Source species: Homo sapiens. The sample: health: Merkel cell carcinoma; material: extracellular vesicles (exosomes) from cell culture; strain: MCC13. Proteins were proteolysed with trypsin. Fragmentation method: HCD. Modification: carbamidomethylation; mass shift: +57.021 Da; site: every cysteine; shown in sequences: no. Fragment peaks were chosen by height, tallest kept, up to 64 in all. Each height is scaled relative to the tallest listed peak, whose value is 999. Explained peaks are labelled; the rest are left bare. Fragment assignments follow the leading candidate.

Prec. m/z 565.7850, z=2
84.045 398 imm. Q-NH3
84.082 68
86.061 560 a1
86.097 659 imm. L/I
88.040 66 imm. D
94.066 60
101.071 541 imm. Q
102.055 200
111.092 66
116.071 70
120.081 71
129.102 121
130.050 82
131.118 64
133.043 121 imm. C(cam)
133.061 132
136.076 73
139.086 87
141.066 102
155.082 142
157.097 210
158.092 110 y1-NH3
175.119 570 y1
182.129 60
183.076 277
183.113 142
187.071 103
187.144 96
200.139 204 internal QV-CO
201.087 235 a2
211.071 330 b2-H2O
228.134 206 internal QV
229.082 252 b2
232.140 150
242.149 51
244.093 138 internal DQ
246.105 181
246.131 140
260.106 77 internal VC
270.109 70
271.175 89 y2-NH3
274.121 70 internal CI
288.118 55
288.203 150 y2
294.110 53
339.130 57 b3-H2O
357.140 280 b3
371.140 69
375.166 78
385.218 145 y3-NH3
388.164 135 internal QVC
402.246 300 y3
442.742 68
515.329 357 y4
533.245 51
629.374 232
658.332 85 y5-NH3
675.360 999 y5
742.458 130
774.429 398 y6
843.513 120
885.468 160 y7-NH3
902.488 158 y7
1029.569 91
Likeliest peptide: [Acetyl]-ADQVCINLR
Confidence in the match: very high
Molecular formula: C46H79N15O16S | Calculated mass: 1129.5550 Da | Precursor error: +0.4 ppm | Intensity explained: 68% | Bond coverage: 7 of 8 | From protein: EGF-containing fibulin-like extracellular matrix protein 1 (EFEMP1, Q12805) | Protein positions: 186-194 | Taxon: Homo sapiens | Order taken from the database: A1-D2